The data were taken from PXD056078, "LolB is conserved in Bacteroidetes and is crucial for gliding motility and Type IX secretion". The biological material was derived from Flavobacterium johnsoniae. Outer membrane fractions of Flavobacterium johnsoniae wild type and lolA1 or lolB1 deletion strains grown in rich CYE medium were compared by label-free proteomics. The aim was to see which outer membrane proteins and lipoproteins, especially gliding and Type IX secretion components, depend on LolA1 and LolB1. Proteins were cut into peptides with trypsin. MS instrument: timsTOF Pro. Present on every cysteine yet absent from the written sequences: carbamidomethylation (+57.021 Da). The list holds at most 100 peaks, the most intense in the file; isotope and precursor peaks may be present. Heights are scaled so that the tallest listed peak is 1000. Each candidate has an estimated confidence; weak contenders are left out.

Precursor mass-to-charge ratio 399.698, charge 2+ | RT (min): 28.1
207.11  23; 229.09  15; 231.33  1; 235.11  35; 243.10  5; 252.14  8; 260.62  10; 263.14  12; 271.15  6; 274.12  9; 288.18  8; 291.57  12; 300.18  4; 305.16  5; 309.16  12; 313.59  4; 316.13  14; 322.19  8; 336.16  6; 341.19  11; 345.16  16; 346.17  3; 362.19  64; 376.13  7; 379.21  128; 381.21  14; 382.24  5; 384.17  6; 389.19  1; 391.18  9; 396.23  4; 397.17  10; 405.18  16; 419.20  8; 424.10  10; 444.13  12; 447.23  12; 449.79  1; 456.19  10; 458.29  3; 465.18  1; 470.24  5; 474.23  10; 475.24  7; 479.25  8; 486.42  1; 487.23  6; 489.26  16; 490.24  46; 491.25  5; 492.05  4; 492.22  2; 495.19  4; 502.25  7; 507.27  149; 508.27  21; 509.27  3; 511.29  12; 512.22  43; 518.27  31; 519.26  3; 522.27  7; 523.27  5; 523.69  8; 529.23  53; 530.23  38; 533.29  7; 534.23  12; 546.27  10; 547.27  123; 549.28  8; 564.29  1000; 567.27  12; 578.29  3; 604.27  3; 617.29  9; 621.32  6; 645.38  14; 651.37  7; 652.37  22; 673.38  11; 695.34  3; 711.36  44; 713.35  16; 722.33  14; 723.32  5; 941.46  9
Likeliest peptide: SFGQGFR
Conf.: almost certain, 99%
Intensity explained: 67%
Bond coverage: 5 of 6
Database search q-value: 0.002
Observed mass: 797.381 Da
Cleavage: one end was not made by the enzyme
Stretches of unproven order: F6-R7
Matched peaks: 564.29 (y5), 507.27 (y4), 379.21 (y3), 547.27 (y5-NH3), 490.24 (y4-NH3), 711.36 (y6), 235.11 (b2), 207.11 (a2), 508.27 (y4 13C), 391.18 (p-NH3++), 274.12 (b3-H2O), 322.19 (y2), 305.16 (y2-NH3), 491.25 (y4-NH3 13C)